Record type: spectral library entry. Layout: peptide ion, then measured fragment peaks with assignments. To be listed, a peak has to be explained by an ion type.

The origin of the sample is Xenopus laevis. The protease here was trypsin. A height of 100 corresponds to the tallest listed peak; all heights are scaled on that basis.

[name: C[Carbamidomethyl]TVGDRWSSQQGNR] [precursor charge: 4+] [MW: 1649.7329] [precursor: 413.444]
84.0469 , 70 [imm Q-NH3]
101.0742 , 12 [imm Q]
133.0463 , 13 [a1]
175.1209 , 29 [y1]
234.0906 , 32 [a2]
244.0764 , 27 [b2-H2O]
262.0892 , 22 [b2]
272.1374 , 13 [y2-NH3]
289.1656 , 15 [y2]
329.1609 , 24 [y3-NH3]
343.1473 , 23 [b3-H2O]
346.1896 , 100 [y3]
361.1508 , 11 [b3]
457.2168 , 52 [y4-NH3]
474.2513 , 44 [y4]
551.2772 , 11 [y9-NH3++]
689.3090 , 12 [b6]
Chance of being right: 0.99

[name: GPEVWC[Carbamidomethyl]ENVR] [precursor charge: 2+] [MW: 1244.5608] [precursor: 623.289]
127.0852 , 26 [a2]
155.0800 , 35 [b2]
175.1222 , 16 [y1]
284.1272 , 59 [b3]
404.1296 , 14 [int. C[Carbamidomethyl]EN]
517.2933 , 10 [y4]
677.3065 , 48 [y5]
863.3940 , 100 [y6]
962.4678 , 40 [y7]
1091.4966 , 15 [y8]
Chance of being right: 0.99

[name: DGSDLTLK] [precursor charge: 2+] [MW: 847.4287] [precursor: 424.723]
84.0845 , 32 [imm K-NH3]
86.0986 , 31 [imm L/I]
88.0401 , 36 [a1]
129.1033 , 26 [y1-H2O]
130.0857 , 28 [y1-NH3]
145.0622 , 27 [a2]
173.0562 , 47 [b2]
229.1180 , 31 [int. DL]
242.0755 , 24 [b3-H2O]
260.1959 , 83 [y2]
312.1534 , 40 [int. DLT-H2O]
330.1712 , 24 [int. DLT]
361.2521 , 66 [y3]
474.3342 , 76 [y4]
589.3605 , 90 [y5]
676.3978 , 100 [y6]
715.3827 , 27 [y7-H2O]
Chance of being right: 0.99

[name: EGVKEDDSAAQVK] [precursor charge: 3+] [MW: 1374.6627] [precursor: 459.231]
129.1032 , 8 [y1-H2O]
147.1126 , 5 [y1]
200.1036 , 10 [int. AQ]
228.1728 , 4 [y2-H2O]
246.1834 , 15 [y2]
268.1305 , 6 [b3-H2O]
271.1432 , 6 [int. AAQ]
299.1733 , 4 [int. AQV]
356.2328 , 5 [y3-H2O]
357.2198 , 6 [y3-NH3]
374.2460 , 10 [y3]
396.2311 , 5 [b4-H2O]
445.2813 , 100 [y4]
488.2051 , 7 [int. KEDD]
516.3188 , 6 [y5]
525.2740 , 10 [b5-H2O]
603.3526 , 21 [y6]
640.3055 , 18 [b6-H2O]
755.3257 , 53 [b7-H2O]
842.3629 , 17 [b8-H2O]
1090.5510 , 6 [y10]
Chance of being right: 0.99

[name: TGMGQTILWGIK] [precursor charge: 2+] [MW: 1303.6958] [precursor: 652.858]
86.0971 , 59 [imm L/I]
104.0532 , 100 [imm M]
129.1024 , 17 [y1-H2O]
130.0853 , 24 [y1-NH3]
159.0726 , 20 [b2]
186.0884 , 21 [int. GQ]
244.1056 , 28 [int. WG]
260.1975 , 20 [y2]
269.1279 , 18 [int. GQT-H2O]
287.1331 , 18 [int. GQT]
300.1710 , 26 [int. LW]
317.2193 , 88 [y3]
347.1398 , 21 [b4]
357.1965 , 28 [int. LWG]
503.3074 , 66 [y4]
616.3905 , 76 [y5]
729.4815 , 26 [y6]
830.5034 , 44 [y7]
958.5611 , 22 [y8]
1015.5862 , 59 [y9]
Chance of being right: 0.99